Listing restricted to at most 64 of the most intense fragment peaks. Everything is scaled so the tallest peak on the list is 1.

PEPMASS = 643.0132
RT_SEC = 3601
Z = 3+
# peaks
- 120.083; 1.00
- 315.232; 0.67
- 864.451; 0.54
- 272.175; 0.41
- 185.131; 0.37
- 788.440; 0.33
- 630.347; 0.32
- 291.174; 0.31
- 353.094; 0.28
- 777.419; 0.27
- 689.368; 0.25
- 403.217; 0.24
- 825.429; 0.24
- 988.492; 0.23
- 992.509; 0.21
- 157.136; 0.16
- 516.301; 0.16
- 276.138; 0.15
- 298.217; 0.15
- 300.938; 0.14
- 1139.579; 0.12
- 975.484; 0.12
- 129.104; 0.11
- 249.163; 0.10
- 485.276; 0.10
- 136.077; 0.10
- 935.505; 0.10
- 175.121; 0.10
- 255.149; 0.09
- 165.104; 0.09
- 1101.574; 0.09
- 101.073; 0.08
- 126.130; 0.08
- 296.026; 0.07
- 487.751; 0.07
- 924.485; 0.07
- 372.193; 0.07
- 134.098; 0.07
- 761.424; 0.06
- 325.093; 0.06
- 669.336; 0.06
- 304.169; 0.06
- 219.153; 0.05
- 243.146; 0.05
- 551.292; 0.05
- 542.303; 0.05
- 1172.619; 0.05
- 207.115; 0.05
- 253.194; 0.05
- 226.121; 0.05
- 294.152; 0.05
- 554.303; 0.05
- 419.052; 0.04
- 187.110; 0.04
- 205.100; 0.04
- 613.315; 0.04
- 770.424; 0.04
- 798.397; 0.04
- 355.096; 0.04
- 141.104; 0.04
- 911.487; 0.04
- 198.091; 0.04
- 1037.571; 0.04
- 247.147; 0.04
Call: NKEIGFVFQSFNLMPR (prob. 99%)
Modifications: none
Chemical formula: C89H135N23O23S
Precursor mass error: +18.4 ppm
Intensity explained: 56%
Precursor neutral mass: 1926.018 Da
Peak annotations: y1+ = 175.121 | y2+ = 272.175 | y3+ = 403.217 | y4+ = 516.301 | y5+ = 630.347 | y6+ = 777.419 | y7+ = 864.451 | y8+ = 992.509 | y9+ = 1139.579 | b2+ = 243.146 | b3+ = 372.193 | b4+ = 485.276 | b5+ = 542.303 | b6+ = 689.368 | b7+ = 788.440 | b8+ = 935.505 | y2-NH3+ = 255.149 | y5-NH3+ = 613.315 | y8-NH3+ = 975.484 | y8-H2O++ = 487.751 | b2-NH3+ = 226.121 | b7-H2O+ = 770.424 | GF internal = 205.100 | FV-CO internal = 219.153 | FV internal = 247.147 | FQ internal = 276.138 | GFV internal = 304.169 | imm. Q = 101.073 | imm. F = 120.083
Probable co-eluting peptide: IALYGVDFLM[+15.9949]K (2+), giving b2+ = 185.131 | y2+ = 294.152 | b3+ = 298.217 | y4+ = 554.303 | y5+ = 669.336 | y7+ = 825.429 | y8+ = 988.492 | y9+ = 1101.574 | y10+ = 1172.619

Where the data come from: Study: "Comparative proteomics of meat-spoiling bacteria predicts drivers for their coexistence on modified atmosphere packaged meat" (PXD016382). Sample details: material: bacterial cells; medium: meat simulation medium; time: exponential growth phase. Digestion was done with trypsin. The mass spectrometer used was Q Exactive HF-X, with HCD as the fragmentation method.